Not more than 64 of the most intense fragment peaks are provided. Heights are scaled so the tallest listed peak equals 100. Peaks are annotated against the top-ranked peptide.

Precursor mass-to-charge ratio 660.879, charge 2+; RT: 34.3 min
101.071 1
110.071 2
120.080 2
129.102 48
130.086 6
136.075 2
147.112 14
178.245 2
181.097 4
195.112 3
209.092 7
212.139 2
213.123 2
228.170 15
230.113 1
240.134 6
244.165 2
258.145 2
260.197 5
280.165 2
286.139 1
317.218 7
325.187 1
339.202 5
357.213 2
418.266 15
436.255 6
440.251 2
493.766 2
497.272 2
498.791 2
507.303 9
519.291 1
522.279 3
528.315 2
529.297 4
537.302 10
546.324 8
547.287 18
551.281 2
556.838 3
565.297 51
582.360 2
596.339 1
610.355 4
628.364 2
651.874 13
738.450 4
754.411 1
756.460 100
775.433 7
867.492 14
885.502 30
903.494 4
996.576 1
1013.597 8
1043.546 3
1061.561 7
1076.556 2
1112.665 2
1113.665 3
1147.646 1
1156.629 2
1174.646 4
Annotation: 147.112 y1; 260.197 y2; 317.218 y3; 418.266 y4; 546.324 y5; 756.460 y7; 885.502 y8; 1013.597 y9; 507.303 y9++; 1112.665 y10; 556.838 y10++; 209.092 b2; 436.255 b4; 565.297 b5; 775.433 b7; 903.494 b8; 1061.561 b10; 1174.646 b11; 129.102 y1-H2O; 130.086 y1-NH3; 528.315 y5-H2O; 529.297 y5-NH3; 738.450 y7-H2O; 867.492 y8-H2O; 996.576 y9-NH3; 498.791 y9-NH3++; 547.287 b5-H2O; 493.766 b9-H2O++; 1043.546 b10-H2O; 522.279 b10-H2O++; 1156.629 b11-H2O; 181.097 a2; 280.165 a3; 537.302 a5; 651.874 prec-H2O++; 228.170 int(VK); 230.113 int(QT); 240.134 int(KE-H2O); 258.145 int(KE); 339.202 int(PLQ); 357.213 int(VKE); 440.251 int(PLQT); 497.272 int(PLQTG); 610.355 int(PLQTGL); 101.071 imm Q; 1113.665 y10 M+1
Hits:
#1 [-17.0265]-QPVKEPLQTGLK (very high, 99%)
Mods: cyclisation to pyroglutamate on the N-terminus | Explained intensity: 93% | Cleavages seen: 9 of 11 | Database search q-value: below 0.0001 | Order taken from the database: Q1-P2, P6-L7

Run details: Sample from Prevotella intermedia ATCC 25611 = DSM 20706. Sample conditions: strain: ATCC 25611. Digestion: trypsin. Recorded on Orbitrap Fusion Lumos.